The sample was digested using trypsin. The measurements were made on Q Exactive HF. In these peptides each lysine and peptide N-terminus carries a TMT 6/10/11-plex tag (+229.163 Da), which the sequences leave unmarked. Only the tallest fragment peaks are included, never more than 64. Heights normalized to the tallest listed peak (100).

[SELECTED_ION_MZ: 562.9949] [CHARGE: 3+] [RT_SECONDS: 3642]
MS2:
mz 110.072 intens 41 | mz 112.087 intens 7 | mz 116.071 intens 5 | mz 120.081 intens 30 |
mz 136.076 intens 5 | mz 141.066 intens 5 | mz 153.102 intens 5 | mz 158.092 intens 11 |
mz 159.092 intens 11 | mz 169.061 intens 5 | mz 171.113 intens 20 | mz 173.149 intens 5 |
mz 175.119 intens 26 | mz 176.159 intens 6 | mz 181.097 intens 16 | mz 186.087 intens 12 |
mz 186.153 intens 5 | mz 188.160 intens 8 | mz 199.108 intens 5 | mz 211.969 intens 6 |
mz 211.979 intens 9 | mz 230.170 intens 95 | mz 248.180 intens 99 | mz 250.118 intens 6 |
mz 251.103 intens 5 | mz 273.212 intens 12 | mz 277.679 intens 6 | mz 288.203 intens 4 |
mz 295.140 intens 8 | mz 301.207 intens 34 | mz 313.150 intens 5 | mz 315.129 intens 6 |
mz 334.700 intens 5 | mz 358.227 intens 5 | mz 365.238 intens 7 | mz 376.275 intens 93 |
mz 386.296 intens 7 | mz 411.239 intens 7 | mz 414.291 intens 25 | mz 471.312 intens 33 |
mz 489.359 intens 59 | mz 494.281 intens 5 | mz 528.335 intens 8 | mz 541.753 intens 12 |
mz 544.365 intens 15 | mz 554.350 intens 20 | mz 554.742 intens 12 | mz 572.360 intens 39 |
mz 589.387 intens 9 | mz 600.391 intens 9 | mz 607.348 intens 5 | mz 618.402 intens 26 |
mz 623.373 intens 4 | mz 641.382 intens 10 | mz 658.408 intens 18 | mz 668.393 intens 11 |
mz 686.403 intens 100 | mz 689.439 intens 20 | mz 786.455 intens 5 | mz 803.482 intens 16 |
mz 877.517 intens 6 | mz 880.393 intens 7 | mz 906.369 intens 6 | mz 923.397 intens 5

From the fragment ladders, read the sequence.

The precursor sits at m/z 562.9949 with charge 3+, so the neutral mass is 1685.963 Da.

The y series goes from the C-terminus, and its starting value is water plus a proton (19.018):
y1 376.275: +357.257 = K(+229.16)
y2 489.359: +113.084 = L/I
y3 618.402: +129.043 = E
y4 689.439: +71.037 = A
y5 803.482: +114.043 = N
Last y ion to whole peptide (MH+): 883.49 = residues left unassigned

Starting from a proton (1.007), the b series reads from the N-terminus:
b1 301.207: +300.200 = A with the terminal +229.16
b2 414.291: +113.084 = L/I
b3 471.312: +57.021 = G
b4 572.360: +101.048 = T
b5 686.403: +114.043 = N

b 686.403 plus y 803.482 differs from the neutral mass plus two protons by 198.09 = a mass that would fit P + T

These steps get as far as ALGTN[gap 198.09]NAELK, leaving the gaps open. Leu and Ile weigh the same, so both are written L.

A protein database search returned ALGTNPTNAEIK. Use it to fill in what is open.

198.09 = PT (calculated 198.100)
Its calculated mass is 1685.972 Da, and the precursor gives 1685.963.

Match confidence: almost certain, 99%
Ions assigned:
686.403: b5
230.170: cleaved tag
376.275: y1
489.359: y2
572.360: b4
301.207: b1
471.312: b3
618.402: y3
414.291: b2
554.350: b4-H2O
171.113: internal LG
689.439: y4
658.408: a5
181.097: internal PT-H2O
803.482: y5
544.365: a4
273.212: a1
186.087: internal NA
158.092: internal NA-CO
668.393: b5-H2O
600.391: y3-H2O
295.140: internal TNP-H2O
386.296: a2
315.129: internal NAE
199.108: internal PT
313.150: internal TNP
786.455: y5-NH3